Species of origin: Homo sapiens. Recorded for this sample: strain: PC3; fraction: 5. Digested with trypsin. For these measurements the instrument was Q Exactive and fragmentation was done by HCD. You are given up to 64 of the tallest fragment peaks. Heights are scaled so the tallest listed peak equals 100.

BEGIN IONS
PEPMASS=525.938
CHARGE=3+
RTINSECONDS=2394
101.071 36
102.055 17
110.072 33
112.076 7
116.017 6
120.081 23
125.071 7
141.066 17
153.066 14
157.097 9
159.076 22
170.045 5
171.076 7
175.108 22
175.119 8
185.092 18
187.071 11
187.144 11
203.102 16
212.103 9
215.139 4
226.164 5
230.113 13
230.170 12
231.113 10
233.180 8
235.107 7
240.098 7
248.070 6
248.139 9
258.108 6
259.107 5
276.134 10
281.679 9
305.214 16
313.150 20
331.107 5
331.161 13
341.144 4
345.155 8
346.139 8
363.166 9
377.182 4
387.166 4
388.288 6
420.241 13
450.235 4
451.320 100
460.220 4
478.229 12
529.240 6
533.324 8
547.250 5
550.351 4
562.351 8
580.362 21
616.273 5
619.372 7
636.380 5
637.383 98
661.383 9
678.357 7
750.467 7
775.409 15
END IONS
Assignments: y1 451.320, y3 637.383, Q immonium 101.071, F immonium 120.081, a2 175.108, int. GE-CO 159.076, y2 580.362, b3-H2O 313.150, b2-H2O 185.092, E immonium 102.055, cleaved tag 305.214, b2 203.102, b3 331.161, int. TQ 230.113, b4 478.229, int. GE 187.071, int. TL-CO 187.144, int. QF 276.134, int. QFS 363.166, y2-H2O(2+) 281.679, int. TQ-H2O 212.103, int. QF-CO 248.139, int. QFS-H2O 345.155, y2-H2O 562.351, int. FS 235.107, y3-H2O 619.372, y4 750.467, y9-H2O(2+) 678.357, int. SC[Carbamidomethyl] 248.070, b5-H2O 547.250, y1(2+) 226.164, int. TL 215.139, b4-H2O 460.220, int. TQF 377.182, a4 450.235
Proposed peptide: TTQFSC[Carbamidomethyl]TLGEK[TMTpro]
Confidence: 0.99
Runners-up: none in contention
Modifications: carbamidomethylation on C6 and a TMTpro tag on K11 | Molecular formula: C61[13C]7H111N15[15N]2O23S | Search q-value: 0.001 | Organism: Homo sapiens